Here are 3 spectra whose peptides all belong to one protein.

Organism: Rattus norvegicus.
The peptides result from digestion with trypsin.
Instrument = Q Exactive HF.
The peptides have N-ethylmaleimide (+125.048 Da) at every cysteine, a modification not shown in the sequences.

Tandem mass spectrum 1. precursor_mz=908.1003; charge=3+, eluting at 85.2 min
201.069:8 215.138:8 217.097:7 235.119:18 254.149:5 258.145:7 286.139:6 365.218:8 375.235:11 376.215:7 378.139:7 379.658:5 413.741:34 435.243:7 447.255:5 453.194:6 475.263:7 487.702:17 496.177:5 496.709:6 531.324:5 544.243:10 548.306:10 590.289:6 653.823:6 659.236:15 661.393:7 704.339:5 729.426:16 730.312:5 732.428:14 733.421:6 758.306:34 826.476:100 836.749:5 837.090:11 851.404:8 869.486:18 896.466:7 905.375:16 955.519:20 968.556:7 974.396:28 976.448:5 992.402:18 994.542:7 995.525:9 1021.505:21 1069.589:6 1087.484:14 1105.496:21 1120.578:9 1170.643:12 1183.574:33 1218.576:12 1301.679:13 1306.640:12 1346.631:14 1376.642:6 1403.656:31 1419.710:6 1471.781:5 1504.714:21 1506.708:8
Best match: HGGEDYVFSLLTGYCEPPTGVSLR, 0.99
Ions assigned:
215.138,int(LT)
258.145,int(TGV)
365.218,y7²⁺
375.235,y3
379.658,b7²⁺
413.741,y8²⁺
453.194,b8²⁺
487.702,b9-H2O²⁺
496.177,b5
496.709,b9²⁺
531.324,y5
544.243,b10-H2O²⁺
659.236,b6
729.426,y7
730.312,a7
758.306,b7
826.476,y8
905.375,b8
955.519,y9
974.396,b9-H2O
992.402,b9
1087.484,b10-H2O
1105.496,b10
1183.574,y10
1218.576,b11
1346.631,y11
1376.642,b13
1403.656,y12
1504.714,y13

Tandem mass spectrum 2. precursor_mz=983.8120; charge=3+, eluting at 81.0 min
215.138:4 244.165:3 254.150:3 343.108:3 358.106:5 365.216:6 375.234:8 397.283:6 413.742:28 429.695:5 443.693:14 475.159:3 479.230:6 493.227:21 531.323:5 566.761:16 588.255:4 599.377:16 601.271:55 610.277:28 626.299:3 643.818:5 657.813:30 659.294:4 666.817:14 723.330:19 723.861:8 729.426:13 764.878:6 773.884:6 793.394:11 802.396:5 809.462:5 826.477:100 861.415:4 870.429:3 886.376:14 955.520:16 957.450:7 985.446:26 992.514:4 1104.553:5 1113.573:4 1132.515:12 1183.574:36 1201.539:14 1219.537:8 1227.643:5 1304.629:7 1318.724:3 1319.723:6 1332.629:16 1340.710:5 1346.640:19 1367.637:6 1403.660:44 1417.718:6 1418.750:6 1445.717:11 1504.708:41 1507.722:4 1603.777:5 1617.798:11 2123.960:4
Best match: ARHGGEDYVFSLLTGYCEPPTGVSLR, 0.99
Ions assigned:
215.138,int(LT)
358.106,int(CE)
365.216,y7²⁺
375.234,y3
413.742,y8²⁺
443.693,b8²⁺
493.227,b9²⁺
531.323,y5
566.761,b10²⁺
601.271,b11-H2O²⁺
610.277,b11²⁺
657.813,b12-H2O²⁺
666.817,b12²⁺
729.426,y7
764.878,b14-H2O²⁺
773.884,b14²⁺
793.394,b15-H2O²⁺
802.396,b15²⁺
826.477,y8
886.376,b8
955.520,y9
957.450,a9
985.446,b9
1132.515,b10
1183.574,y10
1201.539,b11-H2O
1219.537,b11
1304.629,a12
1332.629,b12
1346.640,y11
1403.660,y12
1417.718,a13
1445.717,b13
1504.708,y13
1603.777,b15
1617.798,y14
2123.960,b18

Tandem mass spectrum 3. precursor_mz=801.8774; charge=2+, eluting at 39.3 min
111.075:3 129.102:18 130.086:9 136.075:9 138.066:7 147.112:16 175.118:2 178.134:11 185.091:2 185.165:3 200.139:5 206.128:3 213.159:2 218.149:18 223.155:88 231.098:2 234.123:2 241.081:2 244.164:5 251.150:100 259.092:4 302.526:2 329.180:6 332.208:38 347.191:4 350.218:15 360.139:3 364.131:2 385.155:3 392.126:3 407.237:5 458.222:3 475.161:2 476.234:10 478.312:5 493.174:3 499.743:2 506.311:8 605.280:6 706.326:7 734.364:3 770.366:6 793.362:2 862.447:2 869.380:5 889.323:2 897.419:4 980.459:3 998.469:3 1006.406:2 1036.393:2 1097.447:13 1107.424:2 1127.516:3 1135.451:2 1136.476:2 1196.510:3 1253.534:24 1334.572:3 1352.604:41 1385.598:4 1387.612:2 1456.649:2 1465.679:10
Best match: HLVGVCYTEEEAK, 0.99
Ions assigned:
129.102,y1-H2O
130.086,y1-NH3
136.075,immonium Y
147.112,y1
185.165,int(LV-CO)
200.139,y2-H2O
213.159,int(LV)
218.149,y2
223.155,a2
231.098,int(TE)
241.081,int(EE-H2O)
251.150,b2
259.092,int(EE)
329.180,y3-H2O
332.208,b3-H2O
347.191,y3
350.218,b3
360.139,int(TEE)
364.131,int(CY-CO)
385.155,int(GVC)
392.126,int(CY)
407.237,b4
458.222,y4-H2O
475.161,int(CYT-H2O)
476.234,y4
478.312,a5
493.174,int(CYT)
499.743,b8²⁺
506.311,b5
605.280,y5
706.326,y6
734.364,b6
793.362,parent-NH3²⁺
869.380,y7
897.419,b7
980.459,b8-H2O
998.469,b8
1097.447,y8
1127.516,b9
1196.510,y9
1253.534,y10
1334.572,y11-H2O
1352.604,y11
1385.598,b11
1456.649,b12
1465.679,y12

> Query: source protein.
Cytochrome c-1 (Cyc1, D3ZFQ8).

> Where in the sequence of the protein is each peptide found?
HLVGVCYTEEEAK (135-147), ARHGGEDYVFSLLTGYCEPPTGVSLR (204-229), HGGEDYVFSLLTGYCEPPTGVSLR (206-229).

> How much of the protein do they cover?
covered=39; length=326 residues; coverage=12%